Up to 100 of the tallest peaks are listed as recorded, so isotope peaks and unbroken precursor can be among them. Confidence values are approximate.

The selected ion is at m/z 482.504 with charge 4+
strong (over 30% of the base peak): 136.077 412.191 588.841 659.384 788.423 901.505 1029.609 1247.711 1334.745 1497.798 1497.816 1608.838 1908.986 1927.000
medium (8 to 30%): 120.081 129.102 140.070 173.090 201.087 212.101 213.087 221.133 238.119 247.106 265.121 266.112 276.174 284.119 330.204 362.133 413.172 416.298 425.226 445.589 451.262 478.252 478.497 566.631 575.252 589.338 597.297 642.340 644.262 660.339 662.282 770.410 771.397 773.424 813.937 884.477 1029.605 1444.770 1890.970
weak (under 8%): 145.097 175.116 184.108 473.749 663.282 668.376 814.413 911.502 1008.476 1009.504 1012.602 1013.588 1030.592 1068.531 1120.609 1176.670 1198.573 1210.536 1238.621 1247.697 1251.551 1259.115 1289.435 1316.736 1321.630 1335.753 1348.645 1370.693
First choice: QTAEYSAFKLENERLK, high
Modifications: none | Calculated mass: 1925.9847 Da | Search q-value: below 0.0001
Marked peaks: 120.081: immonium F, 129.102: y1-H2O, 136.077: immonium Y, 145.097: internal-TA-CO, 173.090: internal-TA, 201.087: internal-AE, 212.101: b2-H2O, 213.087: b2-NH3, 284.119: b3-NH3, 412.191: b4-H2O, 413.172: b4-NH3, 416.298: y3, 425.226: y14++++, 445.589: y11+++, 451.262: y7++, 478.252: p-NH3++++, 566.631: y14+++, 575.252: b5-H2O, 588.841: y9++, 589.338: y9++ iso1, 659.384: y5, 662.282: b6-H2O, 663.282: b6-H2O iso1, 770.410: y6-H2O, 771.397: y6-NH3, 788.423: y6, 813.937: y13++, 884.477: y7-NH3, 901.505: y7, 1008.476: b9-H2O, 1029.605: y8, 1176.670: y9, 1247.711: y10, 1316.736: y11-H2O, 1334.745: y11, 1335.753: y11 iso1, 1497.798: y12, 1608.838: y13-H2O, 1927.000: p

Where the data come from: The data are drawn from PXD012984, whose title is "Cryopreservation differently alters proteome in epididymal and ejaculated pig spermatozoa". The sample was sourced from Sus scrofa domesticus. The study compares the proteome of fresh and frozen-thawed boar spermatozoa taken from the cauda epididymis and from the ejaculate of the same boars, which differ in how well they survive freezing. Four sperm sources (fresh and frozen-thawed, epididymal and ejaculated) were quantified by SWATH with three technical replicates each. Conditions of this sample: material: spermatozoa. Proteolytic enzyme: trypsin. Mass spectrometer used: TripleTOF 5600.